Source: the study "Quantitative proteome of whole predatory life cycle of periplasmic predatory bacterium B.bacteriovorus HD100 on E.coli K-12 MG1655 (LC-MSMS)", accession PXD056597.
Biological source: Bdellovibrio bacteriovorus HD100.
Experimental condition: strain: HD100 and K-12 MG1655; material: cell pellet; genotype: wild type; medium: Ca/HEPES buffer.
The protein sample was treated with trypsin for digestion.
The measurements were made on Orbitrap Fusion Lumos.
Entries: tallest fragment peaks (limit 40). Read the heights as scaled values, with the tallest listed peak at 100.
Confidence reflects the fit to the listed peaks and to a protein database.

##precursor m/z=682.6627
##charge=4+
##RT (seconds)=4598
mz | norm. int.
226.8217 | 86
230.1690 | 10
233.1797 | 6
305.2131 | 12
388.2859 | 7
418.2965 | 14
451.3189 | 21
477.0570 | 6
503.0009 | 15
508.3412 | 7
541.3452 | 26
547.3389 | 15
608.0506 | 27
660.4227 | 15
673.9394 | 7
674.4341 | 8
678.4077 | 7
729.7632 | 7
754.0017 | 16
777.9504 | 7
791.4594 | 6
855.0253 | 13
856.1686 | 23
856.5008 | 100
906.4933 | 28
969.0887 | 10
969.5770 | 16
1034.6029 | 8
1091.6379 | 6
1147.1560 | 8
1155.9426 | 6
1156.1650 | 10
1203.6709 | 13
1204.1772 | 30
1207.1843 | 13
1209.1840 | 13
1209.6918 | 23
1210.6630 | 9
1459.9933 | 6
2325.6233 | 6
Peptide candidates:
- [+304.2071]-LELMDISDTK[+304.2071]K[+304.2071]PGVLR | very high, 99%
Mods: a TMTpro tag on the N-terminus, a TMTpro tag on K10 and a TMTpro tag on K11
Chemical formula: C103[13C]21H214N24[15N]6O34S
Precursor error: +1.1 ppm
Bond coverage: 8 of 15
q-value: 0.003
Source protein: Uncharacterized protein (Bd2436, Q6MKF8)
Location: 315-330
Taxon: Bdellovibrio bacteriovorus
Measured neutral mass: 2726.622 Da
Order not fixed by the main ion series: S7-D8, T9-K11, P12-R16
Annotation: [(906.4933, "b5+"), (608.0506, "y11+++"), (541.3452, "y5+"), (754.0017, "y8++"), (547.3389, "b2+"), (503.0009, "y8+++"), (660.4227, "b3+"), (418.2965, "b1+"), (855.0253, "y10++"), (305.2131, "whole tag"), (969.0887, "y12++"), (1034.6029, "y13++"), (1147.1560, "y15-NH3++"), (729.7632, "b11+++"), (678.4077, "parent-NH3++++"), (791.4594, "b4+")]